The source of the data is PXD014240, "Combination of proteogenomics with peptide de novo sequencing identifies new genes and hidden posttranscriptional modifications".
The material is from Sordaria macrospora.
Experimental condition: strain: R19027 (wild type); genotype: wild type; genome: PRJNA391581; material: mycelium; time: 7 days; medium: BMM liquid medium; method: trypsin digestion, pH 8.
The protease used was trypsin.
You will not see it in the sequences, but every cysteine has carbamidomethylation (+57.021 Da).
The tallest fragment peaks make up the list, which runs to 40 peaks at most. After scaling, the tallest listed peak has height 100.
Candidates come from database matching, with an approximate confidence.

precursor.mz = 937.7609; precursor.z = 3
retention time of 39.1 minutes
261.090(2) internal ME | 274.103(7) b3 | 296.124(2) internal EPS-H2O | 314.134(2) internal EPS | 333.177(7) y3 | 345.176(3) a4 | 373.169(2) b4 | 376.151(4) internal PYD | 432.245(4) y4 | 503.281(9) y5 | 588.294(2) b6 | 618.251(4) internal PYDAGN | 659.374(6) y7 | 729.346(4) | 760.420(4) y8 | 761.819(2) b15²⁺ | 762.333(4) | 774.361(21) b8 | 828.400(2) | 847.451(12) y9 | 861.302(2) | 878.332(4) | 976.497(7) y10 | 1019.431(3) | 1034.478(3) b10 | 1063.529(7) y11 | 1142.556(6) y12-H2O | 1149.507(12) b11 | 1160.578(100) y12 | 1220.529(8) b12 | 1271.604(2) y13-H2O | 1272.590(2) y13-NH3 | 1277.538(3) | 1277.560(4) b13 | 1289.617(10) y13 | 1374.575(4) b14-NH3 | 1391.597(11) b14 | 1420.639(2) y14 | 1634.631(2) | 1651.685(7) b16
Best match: TGDVSKGEPYDAGNMEPSESTGVAVGEK
Match confidence: confident, 99%
Modifications: none | Formula: C116H183N31O48S | Mass error: +2.0 ppm | Share of listed intensity explained: 92% | Cleavages seen: 19 of 27 | Organism: Sordaria macrospora | Measured neutral mass: 2810.261 Da